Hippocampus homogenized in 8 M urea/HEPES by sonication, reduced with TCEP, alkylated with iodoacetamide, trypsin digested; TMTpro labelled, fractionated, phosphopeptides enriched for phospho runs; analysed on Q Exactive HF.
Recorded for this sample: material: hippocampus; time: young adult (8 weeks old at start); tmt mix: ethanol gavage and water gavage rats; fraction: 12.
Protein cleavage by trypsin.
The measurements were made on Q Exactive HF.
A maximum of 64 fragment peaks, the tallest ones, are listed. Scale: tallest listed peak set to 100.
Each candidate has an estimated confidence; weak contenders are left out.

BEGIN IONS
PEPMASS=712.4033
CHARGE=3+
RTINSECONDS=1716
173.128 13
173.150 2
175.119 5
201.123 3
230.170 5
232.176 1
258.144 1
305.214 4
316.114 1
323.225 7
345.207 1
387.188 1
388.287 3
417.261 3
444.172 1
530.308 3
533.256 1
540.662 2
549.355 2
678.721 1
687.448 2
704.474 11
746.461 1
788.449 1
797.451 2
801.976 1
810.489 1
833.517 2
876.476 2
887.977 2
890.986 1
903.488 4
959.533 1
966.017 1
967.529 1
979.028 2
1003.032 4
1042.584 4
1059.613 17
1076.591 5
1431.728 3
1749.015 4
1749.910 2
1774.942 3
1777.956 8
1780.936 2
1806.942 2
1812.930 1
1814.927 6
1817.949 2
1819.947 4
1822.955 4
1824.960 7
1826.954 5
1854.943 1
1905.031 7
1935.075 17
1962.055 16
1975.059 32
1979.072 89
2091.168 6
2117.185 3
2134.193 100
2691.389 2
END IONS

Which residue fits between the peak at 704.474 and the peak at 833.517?
With a residue mass of 129.043, glutamate (E) matches the gap of 129.043.

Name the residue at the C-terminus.
Arginine (R)

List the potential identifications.
TVGEEQK[+304.2071]PEEPK[+304.2071]R 99%

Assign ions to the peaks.
y_1	175.119
y_3	704.474
y_4	833.517
y_4++	417.261
y_6	1059.613
y_6++	530.308
y_7++	746.461
y_8++	810.489
y_9	1749.015
y_11	1935.075
y_12+++	678.721
b_2	201.123
b_3	258.144
b_4	387.188
b_7	1076.591
b_10	1431.728
y_3-NH3	687.448
y_6-NH3	1042.584
y_8-NH3++	801.976
y_11-NH3++	959.533
a_2	173.128
int(GEE)	316.114
int(GEEQ)	444.172
int(K[+304.2071]PEE)	788.449
cleaved tag	305.214